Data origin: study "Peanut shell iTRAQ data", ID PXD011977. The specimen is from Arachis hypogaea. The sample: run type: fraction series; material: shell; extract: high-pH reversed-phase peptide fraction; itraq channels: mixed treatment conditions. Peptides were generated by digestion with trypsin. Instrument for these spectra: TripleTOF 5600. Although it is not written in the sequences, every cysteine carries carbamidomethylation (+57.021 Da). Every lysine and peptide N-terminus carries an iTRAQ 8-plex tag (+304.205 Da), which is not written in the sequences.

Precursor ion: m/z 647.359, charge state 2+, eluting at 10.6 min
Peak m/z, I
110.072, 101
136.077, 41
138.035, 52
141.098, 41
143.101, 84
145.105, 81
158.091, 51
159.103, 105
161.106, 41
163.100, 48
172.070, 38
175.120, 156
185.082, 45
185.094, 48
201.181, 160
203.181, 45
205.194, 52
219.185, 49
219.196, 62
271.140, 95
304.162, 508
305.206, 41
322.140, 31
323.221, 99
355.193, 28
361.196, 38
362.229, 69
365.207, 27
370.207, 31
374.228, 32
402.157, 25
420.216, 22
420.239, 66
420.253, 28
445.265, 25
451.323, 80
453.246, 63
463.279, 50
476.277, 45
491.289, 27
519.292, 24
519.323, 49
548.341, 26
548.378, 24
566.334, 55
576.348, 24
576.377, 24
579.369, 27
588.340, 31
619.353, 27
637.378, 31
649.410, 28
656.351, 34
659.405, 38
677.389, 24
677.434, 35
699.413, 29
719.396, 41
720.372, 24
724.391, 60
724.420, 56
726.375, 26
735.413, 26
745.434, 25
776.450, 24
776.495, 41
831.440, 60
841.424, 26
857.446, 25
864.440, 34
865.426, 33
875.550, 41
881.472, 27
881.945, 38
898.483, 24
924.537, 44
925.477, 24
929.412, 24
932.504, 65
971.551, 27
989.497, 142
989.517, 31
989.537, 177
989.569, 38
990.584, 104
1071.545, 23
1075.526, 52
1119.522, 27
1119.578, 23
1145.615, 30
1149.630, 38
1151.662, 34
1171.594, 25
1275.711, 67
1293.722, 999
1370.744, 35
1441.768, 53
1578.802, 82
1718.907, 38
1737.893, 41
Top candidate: GTLTVVDER
Match confidence: 0.99
Alternatives: none close
Mods: only the fixed ones
Formula: C48[13C]7H96N15[15N]O19
Measured neutral mass: 1292.703 Da
Order taken from the database: T4-V5
Fragment annotation:
304.16,y2
175.12,y1
990.58,b7
362.23,b1
932.50,y8
158.09,y1-17
463.28,b2
776.50,b5
875.55,b6
659.41,b4-18
402.16,y3-17
445.27,b2-18
576.38,b3
548.38,a3